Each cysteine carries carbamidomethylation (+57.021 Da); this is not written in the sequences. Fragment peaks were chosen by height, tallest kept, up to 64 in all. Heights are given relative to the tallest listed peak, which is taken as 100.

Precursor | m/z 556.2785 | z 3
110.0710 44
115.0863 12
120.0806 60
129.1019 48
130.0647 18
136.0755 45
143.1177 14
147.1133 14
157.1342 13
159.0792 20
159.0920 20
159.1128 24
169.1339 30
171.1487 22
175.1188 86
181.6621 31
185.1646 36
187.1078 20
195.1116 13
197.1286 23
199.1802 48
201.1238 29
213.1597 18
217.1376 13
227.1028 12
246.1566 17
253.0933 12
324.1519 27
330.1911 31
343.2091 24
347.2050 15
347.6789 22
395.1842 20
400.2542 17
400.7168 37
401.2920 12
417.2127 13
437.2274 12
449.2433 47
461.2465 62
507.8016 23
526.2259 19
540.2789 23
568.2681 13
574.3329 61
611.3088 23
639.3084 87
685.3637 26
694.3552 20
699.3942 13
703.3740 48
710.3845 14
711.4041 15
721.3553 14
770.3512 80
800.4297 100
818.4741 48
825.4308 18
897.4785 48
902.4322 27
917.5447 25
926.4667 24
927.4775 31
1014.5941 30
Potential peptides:
1. MLWHAMPPELNTAR	0.99
Modified residues: none; Formula: C74H115N21O19S2; Share of listed intensity explained: 48%; Bond coverage: 10 of 13; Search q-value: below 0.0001; Protein: PPE family immunomodulator PPE68 (PPE68, P9WHW9); Position in protein: 1-14; Observed mass: 1665.814 Da
Identified fragments: imm(H) 110.0710, imm(W) 159.0920, y1 175.1188, int PP 195.1116, a2 217.1376, int PE 227.1028, y2 246.1566, y3 347.2050, int WHA 395.1842, y7++ 400.7168, int LWH 437.2274, y8++ 449.2433, y4 461.2465, int WHAM 526.2259, a4 540.2789, b4 568.2681, y5 574.3329, a5 611.3088, b5 639.3084, y6-H2O 685.3637, y6 703.3740, b6 770.3512, y7 800.4297, y8 897.4785

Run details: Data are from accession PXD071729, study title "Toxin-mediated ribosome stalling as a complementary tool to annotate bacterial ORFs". In terms of species, the sample is from Mycobacterium tuberculosis H37Rv. The peptides come from proteins digested with trypsin. The mass spectrometer used for acquisition was Orbitrap Eclipse.